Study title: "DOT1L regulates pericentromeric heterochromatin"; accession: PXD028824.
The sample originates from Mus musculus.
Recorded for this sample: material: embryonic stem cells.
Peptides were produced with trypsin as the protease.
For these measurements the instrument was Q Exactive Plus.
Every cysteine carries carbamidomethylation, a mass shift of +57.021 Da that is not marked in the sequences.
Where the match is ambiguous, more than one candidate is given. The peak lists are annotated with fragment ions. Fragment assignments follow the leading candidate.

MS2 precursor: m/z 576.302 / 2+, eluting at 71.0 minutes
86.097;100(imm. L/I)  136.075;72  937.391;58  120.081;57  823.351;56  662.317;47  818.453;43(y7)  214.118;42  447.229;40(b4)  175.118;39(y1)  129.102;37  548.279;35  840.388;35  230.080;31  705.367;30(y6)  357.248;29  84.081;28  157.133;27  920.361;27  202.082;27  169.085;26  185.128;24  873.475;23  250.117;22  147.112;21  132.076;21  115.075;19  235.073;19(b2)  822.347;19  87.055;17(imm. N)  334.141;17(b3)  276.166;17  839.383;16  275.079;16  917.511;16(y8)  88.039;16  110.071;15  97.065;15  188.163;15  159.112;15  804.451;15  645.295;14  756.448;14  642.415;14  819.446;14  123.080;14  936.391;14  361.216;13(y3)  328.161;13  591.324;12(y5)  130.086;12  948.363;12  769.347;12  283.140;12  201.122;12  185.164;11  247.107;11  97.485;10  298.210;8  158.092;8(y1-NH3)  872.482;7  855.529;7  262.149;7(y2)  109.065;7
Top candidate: M[+15.9949]SVLNMVVSR
Est. probability: 99%
Alternatives: none close
Mods: oxidation on M1; Molecular formula: C47H86N14O15S2; Calculated monoisotopic mass: 1150.5839 Da; Intensity explained: 24%; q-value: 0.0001; Protein: Pre-rRNA-processing protein TSR1 homolog (Tsr1, Q5SWD9); Location: 590-599; Residues whose order the peaks leave open: M1-S2, M6-V7